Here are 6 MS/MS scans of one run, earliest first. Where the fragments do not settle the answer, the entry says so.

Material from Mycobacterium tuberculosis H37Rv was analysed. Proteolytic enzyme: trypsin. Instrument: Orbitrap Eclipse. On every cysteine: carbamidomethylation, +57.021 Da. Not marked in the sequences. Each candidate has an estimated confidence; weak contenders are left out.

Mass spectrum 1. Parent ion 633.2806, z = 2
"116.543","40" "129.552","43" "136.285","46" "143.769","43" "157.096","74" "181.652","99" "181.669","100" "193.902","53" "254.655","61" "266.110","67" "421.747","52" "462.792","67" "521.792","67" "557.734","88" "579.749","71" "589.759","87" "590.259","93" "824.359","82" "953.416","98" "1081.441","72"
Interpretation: SPQESSSEGETK (0.90)
Labelled peaks: 953.42 (y9) | 590.26 (y11++ 13C) | 589.76 (y11++) | 824.36 (y8) | 157.10 (a2)

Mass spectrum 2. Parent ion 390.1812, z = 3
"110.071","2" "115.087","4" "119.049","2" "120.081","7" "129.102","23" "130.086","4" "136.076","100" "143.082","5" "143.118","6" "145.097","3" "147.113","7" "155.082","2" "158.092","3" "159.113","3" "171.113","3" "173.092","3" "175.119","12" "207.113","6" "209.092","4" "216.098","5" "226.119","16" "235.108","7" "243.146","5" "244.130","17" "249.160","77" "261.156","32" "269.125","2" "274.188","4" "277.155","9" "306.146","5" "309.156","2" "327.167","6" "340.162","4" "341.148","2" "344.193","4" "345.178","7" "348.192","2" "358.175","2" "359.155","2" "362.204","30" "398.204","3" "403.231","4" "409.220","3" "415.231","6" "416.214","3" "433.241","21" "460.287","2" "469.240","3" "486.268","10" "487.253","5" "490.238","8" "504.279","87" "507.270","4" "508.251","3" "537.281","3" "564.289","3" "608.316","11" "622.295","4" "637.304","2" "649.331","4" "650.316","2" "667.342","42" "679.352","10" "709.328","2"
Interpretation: KICM(ox)GCEVR (0.90)
Labelled peaks: 175.12 (y1) | 403.23 (y3) | 274.19 (y2) | 158.09 (y1-NH3)
Likely interfering peptide: LYAATNK, charge 2, m/z 390.72; its peaks: 147.11 (y1) | 261.16 (y2) | 277.16 (b2) | 348.19 (b3) | 362.20 (y3) | 433.24 (y4) | 504.28 (y5) | 667.34 (y6)

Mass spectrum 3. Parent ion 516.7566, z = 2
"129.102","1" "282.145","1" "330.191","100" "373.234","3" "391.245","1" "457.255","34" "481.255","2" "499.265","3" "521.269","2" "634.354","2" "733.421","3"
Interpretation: IAFTAGHCR (0.60)
Labelled peaks: none made

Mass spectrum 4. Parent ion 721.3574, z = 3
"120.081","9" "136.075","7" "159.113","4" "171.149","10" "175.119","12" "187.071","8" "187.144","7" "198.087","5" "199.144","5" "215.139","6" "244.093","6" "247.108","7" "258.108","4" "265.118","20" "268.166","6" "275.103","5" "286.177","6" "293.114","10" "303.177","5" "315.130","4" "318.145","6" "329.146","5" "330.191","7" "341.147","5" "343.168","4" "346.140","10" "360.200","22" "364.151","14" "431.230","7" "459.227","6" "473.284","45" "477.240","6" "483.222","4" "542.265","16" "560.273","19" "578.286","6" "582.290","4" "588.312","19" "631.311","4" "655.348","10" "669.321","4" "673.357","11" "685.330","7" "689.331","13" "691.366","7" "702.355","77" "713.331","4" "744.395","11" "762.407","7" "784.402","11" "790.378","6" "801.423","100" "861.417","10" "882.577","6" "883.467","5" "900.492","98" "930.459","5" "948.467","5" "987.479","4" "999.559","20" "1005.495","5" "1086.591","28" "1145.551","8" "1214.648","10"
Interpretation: IQGGWLEFDAAIATPDQMAK (0.90)
Labelled peaks: 542.27 (b5) | 689.33 (y6) | 784.40 (b7) | 655.35 (b6) | 861.42 (y8) | 120.08 (immonium F) | 790.38 (y7)
Likely interfering peptide: EYALTLAGEGASVVVNDLGGAR, charge 3, m/z 721.37; its peaks: 175.12 (y1) | 293.11 (b2) | 303.18 (y3) | 360.20 (y4) | 364.15 (b3) | 473.28 (y5) | 578.29 (b5) | 588.31 (y6) | 691.37 (b6) | 702.36 (y7) | 762.41 (b7) | 801.42 (y8) | 900.49 (y9) | 948.47 (b9) | 999.56 (y10) | 1005.50 (b10) | 1086.59 (y11) | 1214.65 (y13)

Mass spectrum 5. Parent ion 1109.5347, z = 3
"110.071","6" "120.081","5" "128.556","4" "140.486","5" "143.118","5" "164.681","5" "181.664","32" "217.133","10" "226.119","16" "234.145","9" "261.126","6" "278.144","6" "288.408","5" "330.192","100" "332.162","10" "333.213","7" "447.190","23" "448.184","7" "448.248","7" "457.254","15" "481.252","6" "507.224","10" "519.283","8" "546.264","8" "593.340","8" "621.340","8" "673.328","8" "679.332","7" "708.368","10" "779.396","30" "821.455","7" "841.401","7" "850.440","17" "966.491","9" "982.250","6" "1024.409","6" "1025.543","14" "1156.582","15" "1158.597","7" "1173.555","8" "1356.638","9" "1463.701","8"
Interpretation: LDGVVHSIGFMPQTGM(ox)GINPFFDAPYADVSK (0.90)
Labelled peaks: 779.40 (y7) | 447.19 (DAPY internal) | 850.44 (y8) | 1156.58 (b11) | 1025.54 (b10) | 708.37 (b7) | 507.22 (PFFD internal) | 332.16 (APY internal) | 234.15 (y2) | 1356.64 (y12) | 593.34 (a6) | 519.28 (y5) | 621.34 (b6) | 821.46 (b8) | 448.25 (y4) | 333.21 (y3) | 110.07 (immonium H) | 120.08 (immonium F)

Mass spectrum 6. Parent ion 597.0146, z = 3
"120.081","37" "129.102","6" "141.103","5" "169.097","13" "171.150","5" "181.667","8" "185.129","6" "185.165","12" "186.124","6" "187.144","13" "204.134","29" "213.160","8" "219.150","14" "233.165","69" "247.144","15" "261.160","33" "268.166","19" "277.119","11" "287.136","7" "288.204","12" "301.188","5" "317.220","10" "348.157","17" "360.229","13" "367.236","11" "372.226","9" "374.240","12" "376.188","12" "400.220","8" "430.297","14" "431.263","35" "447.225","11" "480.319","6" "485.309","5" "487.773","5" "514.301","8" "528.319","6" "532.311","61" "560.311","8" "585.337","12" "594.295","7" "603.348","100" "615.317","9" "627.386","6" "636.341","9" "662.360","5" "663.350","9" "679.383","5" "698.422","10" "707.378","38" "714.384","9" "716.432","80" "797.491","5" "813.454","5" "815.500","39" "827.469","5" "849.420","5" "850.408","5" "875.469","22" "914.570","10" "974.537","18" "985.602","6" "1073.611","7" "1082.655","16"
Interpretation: FIVFEAPAVVLATGGIGK (0.99)
Labelled peaks: 603.35 (y7) | 716.43 (y8) | 233.17 (a2) | 532.31 (y6) | 815.50 (y9) | 707.38 (b6) | 120.08 (immonium F) | 431.26 (y5) | 261.16 (b2) | 204.13 (y2) | 875.47 (b8) | 268.17 (PAV internal) | 974.54 (b9) | 348.16 (FEA internal) | 1082.66 (y12) | 247.14 (VF internal) | 219.15 (VF-CO internal) | 360.23 (b3) | 169.10 (AP internal) | 185.17 (IV-CO internal) | 374.24 (y4) | 376.19 (VFE internal) | 585.34 (y7-H2O) | 447.23 (VFEA internal) | 277.12 (FE internal) | 367.24 (PAVV internal) | 698.42 (y8-H2O) | 914.57 (y10) | 317.22 (y3) | 636.34 (b5) | 213.16 (IV internal) | 514.30 (y6-H2O) | 287.14 (ATGG internal) | 1073.61 (b10) | 129.10 (y1-H2O) | 185.13 (LA internal) | 186.12 (y2-H2O) | 480.32 (PAVVL internal) | 985.60 (y11) | 797.49 (y9-H2O) | 679.38 (a6) | 141.10 (AP-CO internal)